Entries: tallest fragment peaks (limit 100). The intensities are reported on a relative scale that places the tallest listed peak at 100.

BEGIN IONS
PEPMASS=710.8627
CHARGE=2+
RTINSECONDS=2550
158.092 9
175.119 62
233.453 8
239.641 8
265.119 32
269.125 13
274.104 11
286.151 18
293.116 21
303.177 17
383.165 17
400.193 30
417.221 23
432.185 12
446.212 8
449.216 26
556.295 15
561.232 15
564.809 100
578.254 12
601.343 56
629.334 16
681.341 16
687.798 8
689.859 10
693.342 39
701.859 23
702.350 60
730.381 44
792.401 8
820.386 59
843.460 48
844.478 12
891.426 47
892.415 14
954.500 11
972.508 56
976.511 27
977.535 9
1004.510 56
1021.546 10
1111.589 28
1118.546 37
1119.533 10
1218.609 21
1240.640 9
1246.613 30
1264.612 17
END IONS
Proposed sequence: YERELEAINQR 99%
Modifications: none; Monoisotopic mass: 1419.7106 Da; Intensity explained: 83%; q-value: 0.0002; From protein: CAHS8 (RvY_03957-1, A0A1D1UQN2); Position in protein: 99-109; Order taken from the database: none
Ion assignments: 564.81 y9++; 175.12 y1; 702.35 p-NH3++; 820.39 b6; 972.51 y8; 601.34 y5; 1004.51 b8; 843.46 y7; 891.43 b7; 730.38 y6; 1118.55 b9; 265.12 a2; 1246.61 b10; 400.19 y3-NH3; 1111.59 y9-NH3; 976.51 a8; 449.22 b3; 701.86 p-H2O++; 417.22 y3; 1218.61 a10; 293.12 b2; 286.15 y2-NH3; 303.18 y2; 629.33 y10++; 556.30 y9-NH3++; 561.23 b4-NH3; 578.25 b4; 432.19 b3-NH3; 954.50 y8-H2O; 1240.64 y10-NH3; 158.09 y1-NH3; 446.21 b7++

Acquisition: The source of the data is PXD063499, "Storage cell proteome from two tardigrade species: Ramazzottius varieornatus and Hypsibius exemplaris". Species listed for the study: Ramazzottius varieornatus and Hypsibius exemplaris. Recorded for this sample: material: storage cells; treatment: starved 48 h. The protease here was trypsin. Tandem mass spectra were obtained on Orbitrap Exploris 480 by means of HCD fragmentation.